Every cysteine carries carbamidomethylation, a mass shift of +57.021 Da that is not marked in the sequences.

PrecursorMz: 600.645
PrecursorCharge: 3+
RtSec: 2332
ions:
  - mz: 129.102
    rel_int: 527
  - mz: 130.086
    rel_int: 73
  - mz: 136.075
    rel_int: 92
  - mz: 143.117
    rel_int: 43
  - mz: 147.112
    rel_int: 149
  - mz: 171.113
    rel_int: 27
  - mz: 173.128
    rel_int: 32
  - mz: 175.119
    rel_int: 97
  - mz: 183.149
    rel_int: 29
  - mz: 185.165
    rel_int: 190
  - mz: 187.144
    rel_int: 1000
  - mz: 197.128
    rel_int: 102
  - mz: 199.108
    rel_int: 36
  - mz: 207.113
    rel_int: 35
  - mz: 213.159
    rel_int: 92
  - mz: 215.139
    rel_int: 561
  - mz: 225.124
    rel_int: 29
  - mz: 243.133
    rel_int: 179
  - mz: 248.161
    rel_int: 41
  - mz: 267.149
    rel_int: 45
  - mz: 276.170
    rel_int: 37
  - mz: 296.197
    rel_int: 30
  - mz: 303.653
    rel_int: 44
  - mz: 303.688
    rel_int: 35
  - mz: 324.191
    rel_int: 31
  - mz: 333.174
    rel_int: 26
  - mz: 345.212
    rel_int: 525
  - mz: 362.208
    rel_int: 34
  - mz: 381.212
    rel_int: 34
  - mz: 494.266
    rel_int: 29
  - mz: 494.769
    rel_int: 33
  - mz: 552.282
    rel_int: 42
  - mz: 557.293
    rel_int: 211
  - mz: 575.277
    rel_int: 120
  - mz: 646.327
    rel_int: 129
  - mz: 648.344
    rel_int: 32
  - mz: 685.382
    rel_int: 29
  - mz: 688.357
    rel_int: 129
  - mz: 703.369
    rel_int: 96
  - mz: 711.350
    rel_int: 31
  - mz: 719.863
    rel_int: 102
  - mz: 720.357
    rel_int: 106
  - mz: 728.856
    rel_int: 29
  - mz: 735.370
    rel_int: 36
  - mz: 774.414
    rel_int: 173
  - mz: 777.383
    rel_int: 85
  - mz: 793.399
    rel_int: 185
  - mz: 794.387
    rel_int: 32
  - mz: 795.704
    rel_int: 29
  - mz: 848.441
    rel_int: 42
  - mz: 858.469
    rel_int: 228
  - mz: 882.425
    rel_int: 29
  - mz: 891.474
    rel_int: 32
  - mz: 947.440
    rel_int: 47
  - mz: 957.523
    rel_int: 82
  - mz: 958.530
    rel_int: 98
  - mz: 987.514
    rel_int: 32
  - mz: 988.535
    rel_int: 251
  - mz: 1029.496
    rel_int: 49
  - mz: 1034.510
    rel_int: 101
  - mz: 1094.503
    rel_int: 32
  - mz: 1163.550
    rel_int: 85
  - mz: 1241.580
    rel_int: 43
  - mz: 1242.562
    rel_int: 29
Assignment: TLFFKEGEYKPDPTK [high]
Mods: none; Calculated monoisotopic mass: 1798.9142 Da; Explained intensity: 59%; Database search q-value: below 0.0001
Peak labels: y1-18 = 129.102, y1-17 = 130.086, Imm-Y = 136.075, y1 = 147.112, int PT-28 = 171.113, a2 = 187.144, b2-18 = 197.128, int PT = 199.108, b2 = 215.139, y2 = 248.161, int FK = 276.170, y3 = 345.212, b3 = 362.208, int FFKE = 552.282, y5 = 557.293, y11(2+) = 646.327, y6 = 685.382, y12-17(2+) = 711.350, y12(2+) = 719.863, y13(2+) = 793.399, y7 = 848.441, y9 = 1034.510, y10 = 1163.550

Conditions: The sample is from Burkholderia sp. H5.7(2011). The sample: strain: SRS-46; genome: SAMN08567954; material: cells; treatment: untreated (no uranium); dose: 0 µM uranium; time: 1 day; medium: 4 M medium with 0.04% yeast extract. The enzyme used for digestion was trypsin. The experiment used Q Exactive as its mass spectrometer.